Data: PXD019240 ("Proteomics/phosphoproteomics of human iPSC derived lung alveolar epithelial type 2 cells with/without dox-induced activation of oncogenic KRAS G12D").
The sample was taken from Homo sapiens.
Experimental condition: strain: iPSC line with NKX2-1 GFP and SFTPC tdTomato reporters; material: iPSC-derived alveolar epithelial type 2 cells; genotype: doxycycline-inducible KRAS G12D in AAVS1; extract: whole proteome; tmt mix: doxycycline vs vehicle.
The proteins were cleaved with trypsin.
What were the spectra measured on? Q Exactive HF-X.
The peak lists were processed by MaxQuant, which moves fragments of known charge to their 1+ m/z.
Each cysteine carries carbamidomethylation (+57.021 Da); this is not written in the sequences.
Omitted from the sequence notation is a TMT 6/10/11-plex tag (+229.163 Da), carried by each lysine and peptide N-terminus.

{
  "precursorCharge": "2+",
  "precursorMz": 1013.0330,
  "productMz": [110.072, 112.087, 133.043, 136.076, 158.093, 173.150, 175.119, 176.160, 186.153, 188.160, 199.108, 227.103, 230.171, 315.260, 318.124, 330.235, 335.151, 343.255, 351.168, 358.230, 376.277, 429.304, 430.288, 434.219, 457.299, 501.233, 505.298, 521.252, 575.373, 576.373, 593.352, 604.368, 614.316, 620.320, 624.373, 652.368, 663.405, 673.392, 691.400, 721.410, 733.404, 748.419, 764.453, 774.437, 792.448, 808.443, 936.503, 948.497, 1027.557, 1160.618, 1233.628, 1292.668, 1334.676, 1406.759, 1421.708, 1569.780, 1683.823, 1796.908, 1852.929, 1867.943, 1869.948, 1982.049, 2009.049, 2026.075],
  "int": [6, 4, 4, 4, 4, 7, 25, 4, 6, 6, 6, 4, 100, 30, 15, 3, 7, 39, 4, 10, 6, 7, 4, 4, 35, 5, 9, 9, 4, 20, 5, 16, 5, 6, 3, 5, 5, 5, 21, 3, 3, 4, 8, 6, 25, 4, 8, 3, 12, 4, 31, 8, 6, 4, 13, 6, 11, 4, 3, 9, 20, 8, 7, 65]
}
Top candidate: LNFSTPTSTNIVSVCR (near certain)
PTMs: only the fixed ones
Theoretical neutral mass: 2024.0564 Da
Precursor error: -2.4 ppm
Share of listed intensity explained: 65%
Bond coverage: 12 of 15
Taxon: Homo sapiens
Stretches of unproven order: P6-S8, T9-N10
Fragment annotation: 112.087 -> imm(R-NH3), 133.043 -> imm(C(cam)), 158.093 -> y1-NH3, 175.119 -> y1, 199.108 -> int. TP, 230.171 -> tag ion, 315.260 -> a1, 318.124 -> y2-NH3, 335.151 -> y2, 343.255 -> b1, 429.304 -> a2, 434.219 -> y3, 457.299 -> b2, 501.233 -> int. PTSTN, 521.252 -> y4, 576.373 -> a3, 604.368 -> b3, 614.316 -> int. PTSTNI, 620.320 -> y5, 663.405 -> a4, 673.392 -> b4-H2O, 691.400 -> b4, 733.404 -> y6, 764.453 -> a5, 774.437 -> b5-H2O, 792.448 -> b5, 948.497 -> y8, 1160.618 -> b9-H2O, 1233.628 -> y11, 1292.668 -> b10, 1334.676 -> y12, 1421.708 -> y13